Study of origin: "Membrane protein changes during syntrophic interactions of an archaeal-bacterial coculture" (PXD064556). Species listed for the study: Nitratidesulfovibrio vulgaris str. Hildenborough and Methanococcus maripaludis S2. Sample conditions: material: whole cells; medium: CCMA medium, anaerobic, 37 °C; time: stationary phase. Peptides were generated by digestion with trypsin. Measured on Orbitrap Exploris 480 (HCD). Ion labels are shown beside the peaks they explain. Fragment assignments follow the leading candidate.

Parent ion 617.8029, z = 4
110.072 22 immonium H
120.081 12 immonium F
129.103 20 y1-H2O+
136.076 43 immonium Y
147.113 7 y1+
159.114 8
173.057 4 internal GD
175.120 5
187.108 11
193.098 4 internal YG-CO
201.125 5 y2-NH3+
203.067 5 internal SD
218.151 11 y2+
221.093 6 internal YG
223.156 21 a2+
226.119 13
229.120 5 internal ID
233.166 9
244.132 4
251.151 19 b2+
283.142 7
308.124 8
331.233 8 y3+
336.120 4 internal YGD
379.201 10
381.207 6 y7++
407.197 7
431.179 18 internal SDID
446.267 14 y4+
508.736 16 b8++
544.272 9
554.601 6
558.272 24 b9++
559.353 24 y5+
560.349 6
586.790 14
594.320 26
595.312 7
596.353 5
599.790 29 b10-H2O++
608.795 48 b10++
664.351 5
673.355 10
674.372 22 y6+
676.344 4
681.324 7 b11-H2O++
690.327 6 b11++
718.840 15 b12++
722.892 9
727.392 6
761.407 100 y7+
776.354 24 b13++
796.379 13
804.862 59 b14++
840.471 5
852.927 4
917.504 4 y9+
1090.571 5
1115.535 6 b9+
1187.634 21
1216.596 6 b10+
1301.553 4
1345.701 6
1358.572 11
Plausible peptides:
1. HIDTDRFMVTYGDGVSDIDIAK | 99%
PTMs: none
Measured neutral mass: 2467.182 Da
Residues whose order the peaks leave open: H1-I2, D3-M8
Looks chimeric with: VSGYVGTPSYLMHLAQK/3 at m/z 617.66, with b2+ 187.108, b3+ 244.132, b4+ 407.197, y5+ 596.353, y6+ 727.392, y9+ 1090.571, y10+ 1187.634, y12+ 1345.701